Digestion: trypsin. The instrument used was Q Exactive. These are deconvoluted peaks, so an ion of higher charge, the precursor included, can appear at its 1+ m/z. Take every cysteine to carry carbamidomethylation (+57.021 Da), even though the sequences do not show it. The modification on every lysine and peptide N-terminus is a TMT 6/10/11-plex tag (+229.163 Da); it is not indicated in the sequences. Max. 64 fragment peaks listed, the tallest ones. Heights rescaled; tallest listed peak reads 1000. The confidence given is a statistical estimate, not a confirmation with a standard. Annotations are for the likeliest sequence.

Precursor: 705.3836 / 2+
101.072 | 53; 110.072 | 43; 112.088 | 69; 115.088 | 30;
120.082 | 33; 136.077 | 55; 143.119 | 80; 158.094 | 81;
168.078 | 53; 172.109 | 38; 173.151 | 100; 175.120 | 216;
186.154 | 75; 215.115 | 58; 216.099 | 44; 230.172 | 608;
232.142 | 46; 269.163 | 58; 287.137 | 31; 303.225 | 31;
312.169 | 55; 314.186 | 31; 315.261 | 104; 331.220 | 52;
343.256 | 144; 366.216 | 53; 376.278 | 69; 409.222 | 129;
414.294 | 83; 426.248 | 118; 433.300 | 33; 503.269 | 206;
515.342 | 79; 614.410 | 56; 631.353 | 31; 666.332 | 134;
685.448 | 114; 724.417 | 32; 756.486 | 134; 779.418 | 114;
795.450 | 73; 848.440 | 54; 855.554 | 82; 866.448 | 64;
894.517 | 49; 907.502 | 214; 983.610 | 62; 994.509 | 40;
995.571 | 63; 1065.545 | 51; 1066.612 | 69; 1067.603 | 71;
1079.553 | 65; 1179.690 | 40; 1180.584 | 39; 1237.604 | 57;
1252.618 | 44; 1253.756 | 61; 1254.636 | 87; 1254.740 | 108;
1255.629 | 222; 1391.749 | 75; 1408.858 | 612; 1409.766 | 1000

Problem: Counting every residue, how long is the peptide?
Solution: Peptide length = 11 residues.

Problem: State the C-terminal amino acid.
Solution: R = arginine.

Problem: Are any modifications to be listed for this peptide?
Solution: Negative.

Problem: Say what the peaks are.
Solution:
* 175.120 = y(1)+ +R
* 232.142 = y(2)+ +G
* 631.353 = y(6)+
* 907.502 = y(8)+ +YI
* 1079.553 = y(10)+ +GD
* 331.220 = b(1)+ +T
* 503.269 = b(3)+ +GD
* 666.332 = b(4)+ +Y
* 779.418 = b(5)+ +I
* 866.448 = b(6)+ +S
* 994.509 = b(7)+ +Q
* 1065.545 = b(8)+ +A
* 158.094 = y(1)-NH3+
* 215.115 = y(2)-NH3+
* 848.440 = b(6)-H2O+
* 303.225 = a(1)+
* 1409.766 = p+
* 287.137 = int(SQA)
* 101.072 = immonium Q
* 112.088 = immonium R-NH3
* 136.077 = immonium Y
* 230.172 = intact tag

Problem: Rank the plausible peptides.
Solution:
  TGDYISQAIGR [0.99]

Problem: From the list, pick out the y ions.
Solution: y1, y2, y6, y8 and y10.